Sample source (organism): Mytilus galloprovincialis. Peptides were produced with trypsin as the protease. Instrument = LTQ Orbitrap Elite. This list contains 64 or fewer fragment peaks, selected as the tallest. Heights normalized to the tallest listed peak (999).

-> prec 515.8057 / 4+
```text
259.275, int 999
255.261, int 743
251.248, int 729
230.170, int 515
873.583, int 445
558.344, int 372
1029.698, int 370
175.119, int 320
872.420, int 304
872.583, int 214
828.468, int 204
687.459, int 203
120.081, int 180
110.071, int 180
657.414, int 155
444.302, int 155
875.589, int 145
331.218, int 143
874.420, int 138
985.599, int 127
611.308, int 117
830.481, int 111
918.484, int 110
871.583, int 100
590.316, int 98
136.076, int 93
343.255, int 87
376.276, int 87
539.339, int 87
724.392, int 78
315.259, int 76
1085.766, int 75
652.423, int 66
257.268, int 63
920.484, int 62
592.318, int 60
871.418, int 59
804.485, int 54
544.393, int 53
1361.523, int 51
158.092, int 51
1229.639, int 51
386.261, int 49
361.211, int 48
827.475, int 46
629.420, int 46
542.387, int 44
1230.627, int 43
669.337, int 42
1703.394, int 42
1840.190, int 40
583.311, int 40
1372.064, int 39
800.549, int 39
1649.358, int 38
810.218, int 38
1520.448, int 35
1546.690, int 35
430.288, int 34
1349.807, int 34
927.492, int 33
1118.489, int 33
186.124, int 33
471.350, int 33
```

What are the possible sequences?
(tmt)-TINVFRDPNEIK(tmt)R
ID confidence: 99%

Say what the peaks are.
{"y1+": 175.119, "y6+": 985.599, "b1+": 331.218, "b2+": 444.302, "b3+": 558.344, "b4+": 657.414, "b5+": 804.485, "y1-NH3+": 158.092, "a4+": 629.420, "F immonium": 120.081, "tag ion": 230.170}

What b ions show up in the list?
b1, b2, b3, b4 and b5.